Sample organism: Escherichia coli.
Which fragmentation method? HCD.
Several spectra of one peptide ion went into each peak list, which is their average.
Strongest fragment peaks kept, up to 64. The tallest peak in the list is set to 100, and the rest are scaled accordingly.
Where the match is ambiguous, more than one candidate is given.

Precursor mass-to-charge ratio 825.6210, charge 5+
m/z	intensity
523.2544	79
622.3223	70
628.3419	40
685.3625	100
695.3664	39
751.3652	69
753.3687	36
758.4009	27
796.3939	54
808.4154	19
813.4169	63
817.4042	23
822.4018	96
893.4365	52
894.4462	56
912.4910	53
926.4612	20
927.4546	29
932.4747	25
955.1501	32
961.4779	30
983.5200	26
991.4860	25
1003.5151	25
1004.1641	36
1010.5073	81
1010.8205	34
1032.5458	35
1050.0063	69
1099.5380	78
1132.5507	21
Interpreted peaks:
* 628.3419 = y6
* 685.3625 = y7
* 813.4169 = y8
* 912.4910 = y9
* 983.5200 = y10
* 622.3223 = y12 2+
* 991.4860 = b17 2+
* 894.4462 = b23 3+
* 796.3939 = y8-NH3
Top candidate: EKDLSWITQHAEPFGIEITVRDDLSM(ox)IAVQGPNAQAK (tentative)